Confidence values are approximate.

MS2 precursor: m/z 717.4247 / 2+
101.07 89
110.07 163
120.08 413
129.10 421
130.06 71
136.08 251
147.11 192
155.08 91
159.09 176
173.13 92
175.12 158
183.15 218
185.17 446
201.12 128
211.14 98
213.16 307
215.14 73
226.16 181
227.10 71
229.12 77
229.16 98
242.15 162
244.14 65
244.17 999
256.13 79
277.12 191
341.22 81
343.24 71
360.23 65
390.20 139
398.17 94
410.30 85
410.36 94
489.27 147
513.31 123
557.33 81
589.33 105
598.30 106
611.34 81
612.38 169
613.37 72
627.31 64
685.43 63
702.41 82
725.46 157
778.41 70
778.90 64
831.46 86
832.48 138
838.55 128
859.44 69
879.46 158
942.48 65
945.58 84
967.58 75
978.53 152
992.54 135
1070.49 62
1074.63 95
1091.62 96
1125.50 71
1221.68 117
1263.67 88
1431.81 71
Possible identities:
1. IVFELFKDVVPK [0.99]
Mods: none; Elemental formula: C71H112N14O17; Calculated mass: 1432.8330 Da; Precursor mass error: +1.3 ppm; Protein match: Peptidyl-prolyl cis-trans isomerase (DPMN_100766, A0A9D4LJU8); Order not shown by the fragments: I1-V2
Labelled peaks:
120.08,Imm-F
129.10,y1-18
147.11,y1
185.17,a2
213.16,b2
226.16,y2-18
244.17,y2
343.24,y3
360.23,b3
390.20,int. FEL
489.27,b4
557.33,y5
611.34,y10^2+
685.43,y6
832.48,y7
945.58,y8
992.54,b8
1074.63,y9
1091.62,b9
1221.68,y10

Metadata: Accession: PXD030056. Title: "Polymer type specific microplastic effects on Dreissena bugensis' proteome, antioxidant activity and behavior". Organism(s): Dreissena rostriformis bugensis. Protein digestion was performed with trypsin. Acquisition instrument: Q Exactive HF-X.